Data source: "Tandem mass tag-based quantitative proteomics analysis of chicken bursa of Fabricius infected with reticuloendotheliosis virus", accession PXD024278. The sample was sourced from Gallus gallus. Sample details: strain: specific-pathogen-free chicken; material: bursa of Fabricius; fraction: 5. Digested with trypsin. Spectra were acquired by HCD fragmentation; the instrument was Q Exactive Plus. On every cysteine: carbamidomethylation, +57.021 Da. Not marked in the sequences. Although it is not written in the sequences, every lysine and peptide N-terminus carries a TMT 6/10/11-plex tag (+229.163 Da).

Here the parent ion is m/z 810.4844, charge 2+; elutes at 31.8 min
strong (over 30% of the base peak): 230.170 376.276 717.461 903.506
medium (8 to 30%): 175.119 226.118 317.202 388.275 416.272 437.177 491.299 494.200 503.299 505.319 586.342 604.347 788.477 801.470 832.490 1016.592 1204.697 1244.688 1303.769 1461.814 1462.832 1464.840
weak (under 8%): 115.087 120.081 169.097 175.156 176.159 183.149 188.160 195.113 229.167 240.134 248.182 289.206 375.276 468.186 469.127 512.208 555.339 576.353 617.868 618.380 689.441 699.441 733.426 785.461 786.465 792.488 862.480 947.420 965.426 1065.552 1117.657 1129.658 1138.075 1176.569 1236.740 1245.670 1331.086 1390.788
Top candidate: SVSTIADLLDK (prob. 0.99)
Chemical formula: C66[13C]8H128N14[15N]2O23
Calculated monoisotopic mass: 1618.9547 Da
Explained intensity: 65%
From protein: Peroxisomal multifunctional enzyme type 2 (HSD17B4, O42484)
Location: 425-435
Stretches of unproven order: I5-A6
Marked peaks:
mz,ion
376.28,y1
230.17,tag ion
903.51,b7
717.46,y4
317.20,b1
1016.59,b8
604.35,b4
801.47,parent-H2O(2+)
1244.69,b10
788.48,b6
416.27,b2
503.30,b3
491.30,y2
1204.70,y9
832.49,y5
388.28,a2
586.34,b4-H2O
1303.77,y10
1129.66,b9
1117.66,y8
576.35,a4
289.21,a1